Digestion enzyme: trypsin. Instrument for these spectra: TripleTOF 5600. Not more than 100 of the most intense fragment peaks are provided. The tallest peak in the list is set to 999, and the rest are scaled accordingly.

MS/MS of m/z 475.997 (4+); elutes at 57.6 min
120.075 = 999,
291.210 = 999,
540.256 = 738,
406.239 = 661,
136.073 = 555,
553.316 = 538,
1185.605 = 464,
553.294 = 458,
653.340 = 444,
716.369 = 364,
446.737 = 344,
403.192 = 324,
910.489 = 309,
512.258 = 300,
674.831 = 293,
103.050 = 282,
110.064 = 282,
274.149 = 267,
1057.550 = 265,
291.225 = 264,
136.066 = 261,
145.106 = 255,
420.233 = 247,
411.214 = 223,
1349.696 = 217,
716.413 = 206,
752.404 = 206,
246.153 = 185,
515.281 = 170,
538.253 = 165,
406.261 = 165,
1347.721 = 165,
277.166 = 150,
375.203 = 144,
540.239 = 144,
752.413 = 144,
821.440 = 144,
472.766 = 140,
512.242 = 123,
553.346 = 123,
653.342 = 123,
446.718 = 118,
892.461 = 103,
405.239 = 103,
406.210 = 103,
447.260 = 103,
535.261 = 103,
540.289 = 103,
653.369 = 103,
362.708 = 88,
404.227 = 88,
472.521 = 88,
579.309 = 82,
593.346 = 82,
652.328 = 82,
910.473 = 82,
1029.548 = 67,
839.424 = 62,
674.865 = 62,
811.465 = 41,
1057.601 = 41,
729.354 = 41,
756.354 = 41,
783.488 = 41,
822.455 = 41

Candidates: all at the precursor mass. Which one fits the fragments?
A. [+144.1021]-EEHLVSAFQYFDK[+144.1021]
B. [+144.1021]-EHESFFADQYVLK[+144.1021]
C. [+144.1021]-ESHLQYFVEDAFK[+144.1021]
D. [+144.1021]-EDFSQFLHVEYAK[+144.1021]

Option A. The matched b and y ions number 14 for A, 4 for B, 2 for C and 2 for D.

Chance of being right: 99%
Peaks accounted for:
* 136.073 = Imm-Y
* 246.153 = a(1)
* 274.149 = b(1)
* 291.210 = y(1)
* 375.203 = a(2)
* 403.192 = b(2)
* 406.239 = y(2)
* 411.214 = b(6)-H2O^2
* 446.737 = b(7)-H2O^2
* 512.258 = a(3)
* 540.256 = b(3)
* 553.316 = y(3)
* 653.340 = b(4)
* 674.831 = b(10)^2
* 716.369 = y(4)
* 752.404 = b(5)
* 821.440 = b(6)-H2O
* 839.424 = b(6)
* 892.461 = b(7)-H2O
* 910.473 = b(7)
* 1029.548 = a(8)
* 1057.550 = b(8)
* 1185.605 = b(9)